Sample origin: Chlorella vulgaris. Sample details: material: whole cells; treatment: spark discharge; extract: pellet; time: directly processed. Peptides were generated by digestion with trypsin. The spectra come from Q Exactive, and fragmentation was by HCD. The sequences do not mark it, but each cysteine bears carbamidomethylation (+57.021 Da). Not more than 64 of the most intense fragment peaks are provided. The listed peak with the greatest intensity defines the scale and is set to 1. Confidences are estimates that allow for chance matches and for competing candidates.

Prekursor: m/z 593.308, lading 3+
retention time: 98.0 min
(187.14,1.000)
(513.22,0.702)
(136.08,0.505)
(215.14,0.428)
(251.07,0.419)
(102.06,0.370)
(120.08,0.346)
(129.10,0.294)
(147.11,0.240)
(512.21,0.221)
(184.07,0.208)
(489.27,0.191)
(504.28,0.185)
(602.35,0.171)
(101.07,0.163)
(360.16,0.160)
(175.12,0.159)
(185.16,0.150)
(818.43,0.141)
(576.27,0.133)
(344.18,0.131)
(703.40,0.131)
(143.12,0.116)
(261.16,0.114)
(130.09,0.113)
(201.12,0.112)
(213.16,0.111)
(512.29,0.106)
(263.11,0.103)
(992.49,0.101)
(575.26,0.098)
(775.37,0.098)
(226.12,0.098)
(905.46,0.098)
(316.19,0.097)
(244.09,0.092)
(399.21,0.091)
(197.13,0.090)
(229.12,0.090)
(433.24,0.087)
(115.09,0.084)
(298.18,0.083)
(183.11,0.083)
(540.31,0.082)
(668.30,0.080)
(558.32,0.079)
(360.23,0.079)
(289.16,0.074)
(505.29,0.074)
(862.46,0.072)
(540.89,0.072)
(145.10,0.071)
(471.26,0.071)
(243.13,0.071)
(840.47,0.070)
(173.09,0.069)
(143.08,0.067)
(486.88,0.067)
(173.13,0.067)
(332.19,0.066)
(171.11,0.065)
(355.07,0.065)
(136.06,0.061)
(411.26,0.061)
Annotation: y1 (147.11); y3 (360.23); y4 (489.27); y5 (602.35); y6 (703.40); y7 (818.43); y8 (905.46); y9 (992.49); b2 (215.14); b3 (316.19); b5 (558.32); y1-18 (129.10); y1-17 (130.09); y4-18 (471.26); b2-18 (197.13); b3-18 (298.18); b4-18 (411.26); b5-18 (540.31); a2 (187.14); imm(E) (102.06)
Possible sequences:
  TITLEVESSDTIENVK (prob. 0.99)
Calculated monoisotopic mass: 1776.8993 Da
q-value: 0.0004